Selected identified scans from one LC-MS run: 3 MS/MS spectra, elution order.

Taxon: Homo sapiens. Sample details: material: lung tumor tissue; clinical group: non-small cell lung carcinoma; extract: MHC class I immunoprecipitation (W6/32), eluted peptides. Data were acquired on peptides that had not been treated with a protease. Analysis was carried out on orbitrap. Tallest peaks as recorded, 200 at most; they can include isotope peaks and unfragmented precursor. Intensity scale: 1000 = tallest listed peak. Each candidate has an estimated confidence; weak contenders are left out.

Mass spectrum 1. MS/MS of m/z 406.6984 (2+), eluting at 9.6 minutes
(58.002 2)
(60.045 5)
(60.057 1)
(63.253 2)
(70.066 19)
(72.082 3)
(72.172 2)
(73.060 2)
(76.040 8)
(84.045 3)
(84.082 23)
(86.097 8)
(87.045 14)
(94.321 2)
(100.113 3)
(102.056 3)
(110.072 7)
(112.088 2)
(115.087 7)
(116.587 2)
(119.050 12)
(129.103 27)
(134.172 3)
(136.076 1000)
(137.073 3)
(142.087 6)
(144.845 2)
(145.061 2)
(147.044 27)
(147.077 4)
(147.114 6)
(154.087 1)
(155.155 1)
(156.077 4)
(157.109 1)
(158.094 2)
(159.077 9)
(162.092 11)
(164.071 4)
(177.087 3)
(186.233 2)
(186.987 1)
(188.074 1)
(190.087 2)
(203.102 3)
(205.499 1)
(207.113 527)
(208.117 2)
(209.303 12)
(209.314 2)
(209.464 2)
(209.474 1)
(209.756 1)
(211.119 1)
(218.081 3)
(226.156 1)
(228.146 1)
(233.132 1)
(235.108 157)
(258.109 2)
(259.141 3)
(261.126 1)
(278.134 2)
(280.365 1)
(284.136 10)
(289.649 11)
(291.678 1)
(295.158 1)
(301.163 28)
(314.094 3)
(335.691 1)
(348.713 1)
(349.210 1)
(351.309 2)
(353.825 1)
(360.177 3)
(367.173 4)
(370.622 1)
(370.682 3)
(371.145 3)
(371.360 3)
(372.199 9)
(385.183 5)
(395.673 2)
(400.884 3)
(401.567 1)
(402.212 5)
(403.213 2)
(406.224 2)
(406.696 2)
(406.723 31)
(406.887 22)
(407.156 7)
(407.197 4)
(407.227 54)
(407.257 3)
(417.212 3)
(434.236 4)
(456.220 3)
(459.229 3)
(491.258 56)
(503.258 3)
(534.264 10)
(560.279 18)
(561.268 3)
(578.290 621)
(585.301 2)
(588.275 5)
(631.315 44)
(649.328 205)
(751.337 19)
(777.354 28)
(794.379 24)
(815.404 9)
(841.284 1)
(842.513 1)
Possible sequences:
1) YASGRTTG (highly likely, 90%)
PTMs: none
Calculated mass: 811.3824 Da
Explained intensity: 84%
Matched peaks: 60.045 is immonium S, 76.040 is y1, 112.088 is immonium R-NH3, 136.076 is immonium Y, 145.061 is internal SG, 159.077 is y2-H2O, 177.087 is y2, 203.102 is internal TT, 207.113 is a2, 208.117 is a2 iso1, 235.108 is b2, 278.134 is y3, 289.649 is y6 2+, 301.163 is internal SGR, 360.177 is b7-H2O 2+, 372.199 is internal ASGR, 402.212 is internal SGRT, 403.213 is internal SGRT iso1, 406.696 is precursor 2+, 417.212 is y4-NH3, 434.236 is y4, 491.258 is y5, 560.279 is y6-H2O, 561.268 is y6-NH3, 578.290 is y6, 631.315 is y7-H2O, 649.328 is y7

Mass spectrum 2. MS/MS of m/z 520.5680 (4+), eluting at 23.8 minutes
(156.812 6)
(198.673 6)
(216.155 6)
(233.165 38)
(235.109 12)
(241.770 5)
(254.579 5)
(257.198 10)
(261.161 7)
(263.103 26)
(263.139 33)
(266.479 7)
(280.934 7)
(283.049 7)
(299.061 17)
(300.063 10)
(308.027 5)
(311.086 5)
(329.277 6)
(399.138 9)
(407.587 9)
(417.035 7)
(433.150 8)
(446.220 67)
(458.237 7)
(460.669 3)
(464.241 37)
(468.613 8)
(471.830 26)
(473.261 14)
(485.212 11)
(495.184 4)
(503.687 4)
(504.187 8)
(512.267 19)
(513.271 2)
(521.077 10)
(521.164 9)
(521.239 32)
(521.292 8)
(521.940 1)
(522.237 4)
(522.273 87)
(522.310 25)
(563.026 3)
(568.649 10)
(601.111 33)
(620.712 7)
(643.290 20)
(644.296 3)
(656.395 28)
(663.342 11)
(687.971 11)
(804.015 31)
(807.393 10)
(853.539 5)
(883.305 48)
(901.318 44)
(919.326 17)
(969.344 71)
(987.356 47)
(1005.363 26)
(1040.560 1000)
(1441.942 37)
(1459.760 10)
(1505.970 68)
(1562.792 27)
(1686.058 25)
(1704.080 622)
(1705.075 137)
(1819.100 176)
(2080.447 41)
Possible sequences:
1) IFDPTMSKKKKKKKKPF (highly likely, 90%)
PTMs: none
Calculated mass: 2078.2438 Da
Explained intensity: 36%
Protein match: Eukaryotic translation initiation factor 2 subunit 2 (EIF2S2, P20042)
Residues: 7-23
Matched peaks: 233.165 is a2, 261.161 is b2, 263.139 is y2, 687.971 is y11 2+, 804.015 is y13 2+, 1505.970 is y12, 1686.058 is y14-H2O, 1704.080 is y14, 1705.075 is y14 iso1, 1819.100 is y15

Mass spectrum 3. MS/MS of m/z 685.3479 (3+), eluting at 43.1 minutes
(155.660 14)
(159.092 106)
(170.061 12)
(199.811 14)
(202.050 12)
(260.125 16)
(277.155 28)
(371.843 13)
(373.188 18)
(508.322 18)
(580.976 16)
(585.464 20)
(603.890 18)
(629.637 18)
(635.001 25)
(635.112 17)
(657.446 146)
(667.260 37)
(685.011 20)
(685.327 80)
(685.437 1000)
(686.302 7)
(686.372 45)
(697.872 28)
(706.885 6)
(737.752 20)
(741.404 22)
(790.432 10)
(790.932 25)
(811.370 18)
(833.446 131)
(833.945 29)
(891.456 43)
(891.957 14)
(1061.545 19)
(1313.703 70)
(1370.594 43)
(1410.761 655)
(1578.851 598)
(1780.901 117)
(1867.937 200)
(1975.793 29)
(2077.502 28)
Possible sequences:
1) WSDSPAPPGPQAGPPSRPPR (highly likely, 90%)
PTMs: none
Calculated mass: 2053.0130 Da
Explained intensity: 51%
Protein match: RelA-associated inhibitor (PPP1R13L, Q8WUF5)
Residues: 50-69
Matched peaks: 159.092 is immonium W, 741.404 is y15 2+, 833.446 is y17 2+, 833.945 is y17 2+ iso1, 1313.703 is y13, 1410.761 is y14, 1578.851 is y16, 1780.901 is y18, 1867.937 is y19